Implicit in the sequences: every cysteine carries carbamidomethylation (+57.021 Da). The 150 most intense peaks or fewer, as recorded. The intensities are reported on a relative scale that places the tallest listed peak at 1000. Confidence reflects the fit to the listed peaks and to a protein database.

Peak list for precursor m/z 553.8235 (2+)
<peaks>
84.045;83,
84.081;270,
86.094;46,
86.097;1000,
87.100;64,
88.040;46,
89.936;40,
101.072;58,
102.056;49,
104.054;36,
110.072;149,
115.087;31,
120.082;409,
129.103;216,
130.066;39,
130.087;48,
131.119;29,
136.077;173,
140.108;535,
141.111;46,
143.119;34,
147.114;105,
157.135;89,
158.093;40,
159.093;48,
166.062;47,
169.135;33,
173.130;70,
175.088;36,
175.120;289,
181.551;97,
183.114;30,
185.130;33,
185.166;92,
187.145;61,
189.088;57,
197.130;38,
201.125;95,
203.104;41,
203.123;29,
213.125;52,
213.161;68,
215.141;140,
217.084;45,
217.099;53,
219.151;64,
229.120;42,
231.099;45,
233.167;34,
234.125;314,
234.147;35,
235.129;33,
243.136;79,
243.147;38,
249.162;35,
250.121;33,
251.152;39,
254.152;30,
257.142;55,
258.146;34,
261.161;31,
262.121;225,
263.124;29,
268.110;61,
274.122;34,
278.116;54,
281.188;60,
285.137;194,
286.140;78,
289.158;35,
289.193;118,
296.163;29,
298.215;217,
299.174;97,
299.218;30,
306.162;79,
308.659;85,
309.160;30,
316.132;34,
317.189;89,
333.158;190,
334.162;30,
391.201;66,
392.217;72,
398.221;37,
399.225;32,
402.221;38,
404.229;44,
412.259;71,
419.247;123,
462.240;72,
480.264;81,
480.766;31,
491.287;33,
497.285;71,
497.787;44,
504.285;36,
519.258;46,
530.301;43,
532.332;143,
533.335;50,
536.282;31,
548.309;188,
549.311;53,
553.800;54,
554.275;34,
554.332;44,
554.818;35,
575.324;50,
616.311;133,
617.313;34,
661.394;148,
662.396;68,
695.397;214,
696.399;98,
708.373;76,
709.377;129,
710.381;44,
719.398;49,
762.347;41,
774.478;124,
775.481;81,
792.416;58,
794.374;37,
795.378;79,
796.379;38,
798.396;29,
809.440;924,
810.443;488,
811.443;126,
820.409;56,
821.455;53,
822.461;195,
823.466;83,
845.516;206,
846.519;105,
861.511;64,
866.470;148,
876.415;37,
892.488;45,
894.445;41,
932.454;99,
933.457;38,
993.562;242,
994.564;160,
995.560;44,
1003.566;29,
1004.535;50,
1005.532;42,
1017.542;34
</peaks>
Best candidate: IK[Propionyl]NYILMR
Est. probability: 0.90
Also possible: none
PTMs: propionylation on K2
Formula: C51H87N13O12S
Calculated mass: 1105.6318 Da
Mass error: +0.6 ppm
Matched intensity: 36%
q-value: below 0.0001
Precursor neutral mass: 1105.632 Da
Peak annotations: 86.097 is Imm-L/I | 87.100 is Imm-L/I M+1 | 104.054 is Imm-M | 136.077 is Imm-Y | 158.093 is y1-17 | 175.120 is y1 | 281.188 is b2-17 | 298.215 is b2 | 299.218 is b2 M+1 | 306.162 is y2 | 391.201 is NYI internal | 402.221 is y3-17 | 412.259 is b3 | 419.247 is y3 | 462.240 is K[Propionyl]NY internal | 497.285 is y7^2+ | 497.787 is y7^2+ M+1 | 504.285 is NYIL internal | 532.332 is y4 | 533.335 is y4 M+1 | 575.324 is b4 | 695.397 is y5 | 696.399 is y5 M+1 | 792.416 is y6-17 | 809.440 is y6 | 810.443 is y6 M+1 | 811.443 is y6 M+2 | 993.562 is y7 | 994.564 is y7 M+1 | 995.560 is y7 M+2

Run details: Species in the dataset: Escherichia coli and Homo sapiens. The study tests whether pre-fixing cells with 4% formaldehyde, optionally followed by Triton X-100 permeabilization, preserves cell structure and improves in situ protein labeling and crosslinking for crosslinking mass spectrometry. These runs are monovalent NHS-ester labeling experiments in A549 lung carcinoma cells, comparing live cells with formaldehyde-fixed and fixed plus permeabilized cells, to measure the percent of the proteome labeled. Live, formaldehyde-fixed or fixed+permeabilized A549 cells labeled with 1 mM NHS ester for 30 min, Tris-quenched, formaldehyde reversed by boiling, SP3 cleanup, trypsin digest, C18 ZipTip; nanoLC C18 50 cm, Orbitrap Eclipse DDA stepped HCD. Recorded for this sample: strain: A549; material: cells; treatment: no fixation; dose: 1 mM labeling reagent; time: 30 min labeling; medium: Ham's F-12K with 10% FBS. enzyme=trypsin. Mass spectrometer Orbitrap Eclipse, fragmentation HCD.